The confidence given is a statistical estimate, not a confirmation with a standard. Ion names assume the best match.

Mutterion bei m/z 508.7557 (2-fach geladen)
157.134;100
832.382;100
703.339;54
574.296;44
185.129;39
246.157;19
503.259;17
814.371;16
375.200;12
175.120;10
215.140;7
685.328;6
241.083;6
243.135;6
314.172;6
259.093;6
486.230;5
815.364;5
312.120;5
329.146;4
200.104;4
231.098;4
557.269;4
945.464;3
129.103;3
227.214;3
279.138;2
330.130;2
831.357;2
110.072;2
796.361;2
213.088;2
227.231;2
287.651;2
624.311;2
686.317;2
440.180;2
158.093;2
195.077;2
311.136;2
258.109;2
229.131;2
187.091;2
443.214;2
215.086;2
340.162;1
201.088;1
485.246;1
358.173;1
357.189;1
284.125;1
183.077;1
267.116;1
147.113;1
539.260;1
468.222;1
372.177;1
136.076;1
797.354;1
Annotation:
y1 175.12
y2 246.16
y3 375.20
y4 503.26
y5 574.30
y5++ 287.65
y6 703.34
y7 832.38
y8 945.46
b2 185.13
b3 314.17
b4 443.21
y1-NH3 158.09
y2-NH3 229.13
y3-H2O 357.19
y3-NH3 358.17
y4-H2O 485.25
y4-NH3 486.23
y5-NH3 557.27
y5-NH3++ 279.14
y6-H2O 685.33
y6-NH3 686.32
y7-H2O 814.37
a2 157.13
int(EA-H2O) 183.08
int(AQ) 200.10
int(EA) 201.09
int(LE-CO) 215.14
int(EE-CO) 231.10
int(EE-H2O) 241.08
int(LE) 243.14
int(QE) 258.11
int(EE) 259.09
int(EAQ-H2O) 311.14
int(EEA-H2O) 312.12
int(EAQ) 329.15
int(EEA) 330.13
int(LEE) 372.18
Leading candidate: ALEEAQEAR, 99%
Modifications: none; Elemental formula: C41H69N13O17; Theoretical neutral mass: 1015.4934 Da; Intensity explained: 92%; Bond coverage: 8 of 8; Organism: Danio rerio

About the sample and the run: This sample is of Danio rerio origin. Proteolysis was carried out with trypsin. Tandem mass spectra were obtained by HCD.